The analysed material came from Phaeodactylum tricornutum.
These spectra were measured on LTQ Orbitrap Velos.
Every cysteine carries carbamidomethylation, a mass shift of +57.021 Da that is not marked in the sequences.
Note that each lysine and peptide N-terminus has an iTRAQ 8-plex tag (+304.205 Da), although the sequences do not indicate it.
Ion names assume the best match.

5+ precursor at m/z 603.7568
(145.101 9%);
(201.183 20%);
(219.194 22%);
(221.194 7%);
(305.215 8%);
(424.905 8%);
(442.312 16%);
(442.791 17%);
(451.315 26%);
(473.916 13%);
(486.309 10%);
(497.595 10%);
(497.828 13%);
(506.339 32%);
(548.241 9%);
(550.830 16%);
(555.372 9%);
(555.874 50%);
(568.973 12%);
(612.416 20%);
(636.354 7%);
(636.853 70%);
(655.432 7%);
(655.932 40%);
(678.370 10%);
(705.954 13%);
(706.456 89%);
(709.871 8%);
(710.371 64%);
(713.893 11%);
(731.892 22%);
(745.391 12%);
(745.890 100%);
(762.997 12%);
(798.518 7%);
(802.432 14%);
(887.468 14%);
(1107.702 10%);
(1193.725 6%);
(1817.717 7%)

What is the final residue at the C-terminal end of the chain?
K, that is, lysine.

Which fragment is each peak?
451.315 y1 +K, 442.312 y2++ +K, 506.339 y3++ +Q, 555.874 y4++ +V, 612.416 y5++ +L, 655.932 y6++ +S, 706.456 y7++ +T, 762.997 y8++ +L, 798.518 y9++ +A, 442.791 b2++ +FK, 486.309 b3++ +S, 550.830 b4++ +E, 636.853 b6++ +GD, 710.371 b7++ +M(+15.99), 745.890 b8++ +A, 802.432 b9++ +L, 497.828 y3-NH3++, 887.468 b11-H2O++, 305.215 tag ion

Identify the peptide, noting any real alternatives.
#1 FKSEGDM(+15.99)ALTSLVQKK (firm)

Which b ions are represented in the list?
b2, b3, b4, b6, b7, b8 and b9.

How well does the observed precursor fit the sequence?
The theoretical value, m/z 603.7584, yields a relative error of -2.7 ppm.

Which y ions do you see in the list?
y1, y2, y3, y4, y5, y6, y7, y8 and y9.